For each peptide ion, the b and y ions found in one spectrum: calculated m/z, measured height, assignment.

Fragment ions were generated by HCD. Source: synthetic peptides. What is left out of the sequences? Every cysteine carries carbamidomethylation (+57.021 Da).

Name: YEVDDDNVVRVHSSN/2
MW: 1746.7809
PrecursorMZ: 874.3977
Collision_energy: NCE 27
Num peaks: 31
133.061 6 y1
220.093 4 y2
293.113 100 b2
307.125 15 y3
392.182 14 b3
444.184 44 y4
507.209 10 b4
543.252 15 y5
603.275 5 b10^2
621.297 19 y11^2
622.235 15 b5
678.811 18 y12^2
699.353 46 y6
721.339 71 b12^2
728.345 82 y13^2
737.262 13 b6
764.855 45 b13^2
792.866 17 y14^2
798.422 51 y7
808.371 28 b14^2
851.305 7 b7
897.490 15 y8
950.374 16 b8
1011.533 29 y9
1126.560 22 y10
1205.543 22 b10
1241.587 14 y11
1304.612 41 b11
1356.614 39 y12
1441.671 13 b12
1455.682 17 y13

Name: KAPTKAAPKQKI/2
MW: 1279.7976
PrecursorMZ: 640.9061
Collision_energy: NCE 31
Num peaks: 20
200.139 11 b2
260.197 18 y2
388.255 5 y3
398.240 5 b4
442.290 6 y8^2
511.311 17 b10^2
526.335 7 b5
541.340 100 y10^2
575.359 44 b11^2
576.859 25 y11^2
597.372 5 b6
613.403 18 y5
668.409 10 b7
684.440 10 y6
755.477 14 y7
883.572 7 y8
893.557 11 b9
1021.615 12 b10
1081.673 22 y10
1152.710 8 y11

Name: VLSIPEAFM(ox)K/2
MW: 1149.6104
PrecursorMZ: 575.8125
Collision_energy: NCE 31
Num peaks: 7
147.113 22 y1
213.160 35 b2
300.192 37 b3
369.678 17 y6^2
441.217 5 y3
738.349 100 y6
938.465 50 y8

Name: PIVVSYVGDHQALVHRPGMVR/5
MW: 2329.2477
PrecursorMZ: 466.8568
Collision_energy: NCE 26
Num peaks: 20
175.119 8 y1
211.144 17 b2
310.213 14 b3
358.205 5 y6^2
409.281 7 b4
426.735 13 y7^2
462.249 8 y4
467.595 84 y12^3
476.269 14 y8^2
496.313 18 b5
524.944 100 y14^3
532.811 4 y9^2
557.967 69 y15^3
559.302 14 y5
568.329 15 y10^2
612.321 21 y16^3
632.359 18 y11^2
641.332 19 y17^3
659.376 7 b6
786.912 5 y14^2

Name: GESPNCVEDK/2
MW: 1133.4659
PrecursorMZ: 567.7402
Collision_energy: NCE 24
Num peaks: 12
147.113 6 y1
187.071 28 b2
262.140 6 y2
274.103 18 b3
391.182 5 y3
431.192 57 y7^2
474.708 100 y8^2
490.251 8 y4
650.281 5 y5
764.324 8 y6
861.377 42 y7
948.409 35 y8

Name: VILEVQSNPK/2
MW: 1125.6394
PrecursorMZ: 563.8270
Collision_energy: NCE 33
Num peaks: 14
147.113 2 y1
213.160 49 b2
244.166 16 y2
326.244 6 b3
336.687 3 y6^2
358.208 9 y3
445.241 18 y4
455.286 6 b4
457.751 3 y8^2
573.299 20 y5
672.367 43 y6
801.410 46 y7
914.494 100 y8
1027.578 6 y9

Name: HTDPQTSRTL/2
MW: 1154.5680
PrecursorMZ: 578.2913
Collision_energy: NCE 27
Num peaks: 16
233.150 1 y2
239.114 42 b2
354.141 54 b3
389.251 1 y3
401.725 7 y7^2
459.238 1 y8^2
462.220 5 b8^2
476.283 2 y4
509.762 1 y9^2
512.744 6 b9^2
577.330 3 y5
680.300 1 b6
705.389 1 y6
802.442 100 y7
917.469 44 y8
1018.516 31 y9

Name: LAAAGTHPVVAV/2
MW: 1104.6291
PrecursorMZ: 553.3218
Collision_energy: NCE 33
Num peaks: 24
118.086 28 y1
185.128 100 b2
189.123 44 y2
256.166 38 b3
288.192 4 y3
311.669 1 b7^2
327.203 5 b4
360.195 1 b8^2
384.224 1 b5
409.730 8 b9^2
459.264 6 b10^2
484.313 19 y5
494.782 1 b11^2
621.372 4 y6
622.331 14 b7
719.383 3 b8
722.420 2 y7
779.441 17 y8
818.452 18 b9
850.478 20 y9
917.520 29 b10
921.515 54 y10
988.557 16 b11
992.552 22 y11

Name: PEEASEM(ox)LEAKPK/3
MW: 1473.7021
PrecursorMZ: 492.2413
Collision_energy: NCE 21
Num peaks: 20
147.113 12 y1
227.103 33 b2
244.166 22 y2
343.216 24 y6^2
356.145 16 b3
372.261 8 y3
416.733 53 y7^2
427.182 16 b4
443.298 61 y4
481.255 11 y8^2
514.214 9 b5
560.289 18 y10^2
572.340 78 y5
624.811 100 y11^2
643.257 39 b6
664.806 8 b12^2
685.424 66 y6
689.332 58 y12^2
790.292 47 b7
903.376 12 b8

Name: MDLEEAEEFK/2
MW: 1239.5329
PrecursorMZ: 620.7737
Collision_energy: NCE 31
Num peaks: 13
147.113 19 y1
247.075 100 b2
294.181 32 y2
360.159 20 b3
423.224 12 y3
489.201 4 b4
497.740 3 y8^2
552.266 15 y4
623.304 38 y5
752.346 73 y6
881.389 71 y7
994.473 63 y8
1109.500 61 y9

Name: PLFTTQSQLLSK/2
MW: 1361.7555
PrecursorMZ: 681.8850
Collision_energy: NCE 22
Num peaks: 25
147.113 8 y1
211.144 98 b2
234.145 41 y2
347.229 19 y3
358.213 47 b3
452.759 2 y8^2
459.260 23 b4
460.313 11 y4
503.282 1 y9^2
560.308 10 b5
576.817 20 y10^2
588.372 8 y5
633.359 7 y11^2
675.404 31 y6
688.366 15 b6
775.398 4 b7
803.462 25 y7
903.457 6 b8
904.510 39 y8
1005.557 59 y9
1016.541 11 b9
1129.625 15 b10
1152.626 100 y10
1216.657 5 b11
1265.710 9 y11

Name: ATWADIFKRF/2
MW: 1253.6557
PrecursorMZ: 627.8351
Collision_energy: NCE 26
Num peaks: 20
166.086 8 y1
173.092 10 b2
322.187 9 y2
359.171 10 b3
413.235 3 y6^2
430.208 7 b4
448.753 6 y7^2
450.282 6 y3
541.793 100 y8^2
545.235 5 b5
592.317 27 y9^2
597.351 21 y4
658.320 5 b6
710.435 20 y5
805.388 3 b7
825.462 42 y6
896.499 45 y7
933.483 1 b8
1082.578 24 y8
1089.584 2 b9

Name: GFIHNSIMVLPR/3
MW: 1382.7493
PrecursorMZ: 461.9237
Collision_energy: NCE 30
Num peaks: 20
175.119 12 y1
193.132 1 y3^2
205.097 3 b2
272.172 26 y2
308.186 2 y5^2
328.661 2 b6^2
385.256 36 y3
455.240 6 b4
484.324 71 y4
533.795 4 y9^2
569.283 8 b5
590.337 2 y10^2
615.365 100 y5
656.315 32 b6
728.449 1 y6
769.399 16 b7
815.481 1 y7
900.440 9 b8
929.524 4 y8
999.508 2 b9

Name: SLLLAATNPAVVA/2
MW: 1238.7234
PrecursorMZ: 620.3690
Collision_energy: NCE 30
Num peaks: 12
189.123 100 y2
201.123 57 b2
288.192 4 y3
314.207 90 b3
427.292 23 b4
456.282 19 y5
498.329 18 b5
569.366 12 b6
670.413 9 b7
784.456 27 b8
952.546 16 b10
1051.615 6 b11